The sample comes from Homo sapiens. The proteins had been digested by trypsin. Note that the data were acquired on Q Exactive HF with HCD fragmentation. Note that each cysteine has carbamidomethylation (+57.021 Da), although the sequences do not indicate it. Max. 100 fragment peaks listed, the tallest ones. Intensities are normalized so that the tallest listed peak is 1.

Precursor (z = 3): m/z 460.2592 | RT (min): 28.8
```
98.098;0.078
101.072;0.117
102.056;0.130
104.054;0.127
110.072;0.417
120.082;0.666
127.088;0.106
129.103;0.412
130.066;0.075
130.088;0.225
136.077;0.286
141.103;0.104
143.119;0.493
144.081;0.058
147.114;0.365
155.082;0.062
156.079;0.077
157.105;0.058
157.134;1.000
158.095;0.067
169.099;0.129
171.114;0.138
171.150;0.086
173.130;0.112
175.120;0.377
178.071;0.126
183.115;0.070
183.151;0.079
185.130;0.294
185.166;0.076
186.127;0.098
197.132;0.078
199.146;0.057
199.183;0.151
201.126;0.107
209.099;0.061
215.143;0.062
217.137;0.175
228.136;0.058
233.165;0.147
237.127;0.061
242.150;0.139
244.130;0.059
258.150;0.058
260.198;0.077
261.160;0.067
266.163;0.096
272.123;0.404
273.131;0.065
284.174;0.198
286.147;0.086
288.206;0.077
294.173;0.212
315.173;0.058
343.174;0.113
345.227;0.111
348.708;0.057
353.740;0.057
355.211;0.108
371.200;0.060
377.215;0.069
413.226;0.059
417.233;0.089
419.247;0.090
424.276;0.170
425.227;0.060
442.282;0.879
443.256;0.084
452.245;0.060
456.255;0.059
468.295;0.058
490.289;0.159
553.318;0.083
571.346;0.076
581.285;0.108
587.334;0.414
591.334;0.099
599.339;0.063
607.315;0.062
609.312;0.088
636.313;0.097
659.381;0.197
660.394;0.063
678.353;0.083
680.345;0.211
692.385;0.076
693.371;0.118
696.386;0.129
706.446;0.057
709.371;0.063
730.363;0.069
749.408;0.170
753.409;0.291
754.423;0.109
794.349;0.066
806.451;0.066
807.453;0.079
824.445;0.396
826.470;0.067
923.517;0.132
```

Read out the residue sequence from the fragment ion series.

The neutral mass is 1377.756 Da for the 3+ precursor at m/z 460.2592.

y-ion series, C-terminus onward, starting at 19.018 (water plus a proton):
y1 147.114: +128.096 = K
y2 284.174: +137.060 = H
y3 355.211: +71.037 = A
y4 468.295: +113.084 = L/I
y5 599.339: +131.044 = M
y6 696.386: +97.047 = P
y7 753.409: +57.023 = G
y8 824.445: +71.036 = A
y9 923.517: +99.072 = V
Difference between MH+ and the last y ion: 455.25 = a gap that this step does not resolve

From a start of one proton (1.007), the b ions read from the N-terminal end:
b2 185.130: +184.123 = a gap that may be A + L/I (this step gives no order)
b3 242.150: +57.020 = G
b5 456.255: +214.105 = a gap that may be D + V (this step gives no order)

Combined: [184.123]G[214.105]VAGPMLAHK. These steps give only the mass of each gap. Mass does not tell L from I, so L stands for either.

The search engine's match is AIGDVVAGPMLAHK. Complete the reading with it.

AI accounts for the 184.123 gap (calc. 184.121).
DV accounts for the 214.105 gap (calc. 214.095).
Calculated mass 1377.744 Da; observed 1377.756 Da.

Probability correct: 0.99
Ions assigned:
ion	m/z
a2	157.13
imm. H	110.07
y1-H2O	129.10
y8	824.45
y1	147.11
b2	185.13
y7	753.41
y1-NH3	130.09
y2	284.17
b3	242.15
y9	923.52
y6	696.39
imm. M	104.05
y3	355.21
y2-H2O	266.16
y7 2+	377.22
y5	599.34
int(PMLA)	413.23
b5	456.26
y4	468.30
int(VAG)	228.14